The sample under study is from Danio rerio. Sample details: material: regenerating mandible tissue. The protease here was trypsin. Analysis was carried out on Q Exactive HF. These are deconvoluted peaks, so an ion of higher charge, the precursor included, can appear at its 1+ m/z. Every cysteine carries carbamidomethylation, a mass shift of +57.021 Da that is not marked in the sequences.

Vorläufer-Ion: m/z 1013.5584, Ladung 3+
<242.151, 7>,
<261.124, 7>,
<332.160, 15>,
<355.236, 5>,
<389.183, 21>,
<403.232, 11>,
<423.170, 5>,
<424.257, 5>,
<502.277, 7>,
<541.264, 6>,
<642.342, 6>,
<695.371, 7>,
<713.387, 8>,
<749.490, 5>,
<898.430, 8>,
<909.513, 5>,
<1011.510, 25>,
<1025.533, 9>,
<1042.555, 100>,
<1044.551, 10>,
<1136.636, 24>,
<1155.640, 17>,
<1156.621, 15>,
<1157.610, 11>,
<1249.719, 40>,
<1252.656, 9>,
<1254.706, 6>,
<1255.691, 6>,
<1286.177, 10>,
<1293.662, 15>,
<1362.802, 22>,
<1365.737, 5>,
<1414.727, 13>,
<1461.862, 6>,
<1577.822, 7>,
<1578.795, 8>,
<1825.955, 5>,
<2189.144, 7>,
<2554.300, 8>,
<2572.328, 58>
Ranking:
* LSVGADVAPVVQILVYCVLPSENIVAANK 0.90
PTMs: only the fixed ones; Chemical formula: C137H228N34O41S; Calculated mass: 3037.6522 Da; Error: +0.4 ppm; Protein: Alpha-2-macroglobulin-like isoform X1 (a2m2f, A0A8M1PZW5); Observed mass: 3037.653 Da
Ion assignments:
1042.56  y10
1249.72  b13
1136.64  b12
1362.80  b14
1155.64  y11
1414.73  y13
403.23  y4
1025.53  y10-NH3
713.39  b8
1577.82  y14
242.15  internal QI
695.37  b8-H2O
1254.71  y12
1461.86  b15
541.26  internal PSENI
642.34  b7
423.17  internal VYC
355.24  internal QIL
909.51  b10
424.26  internal PVVQ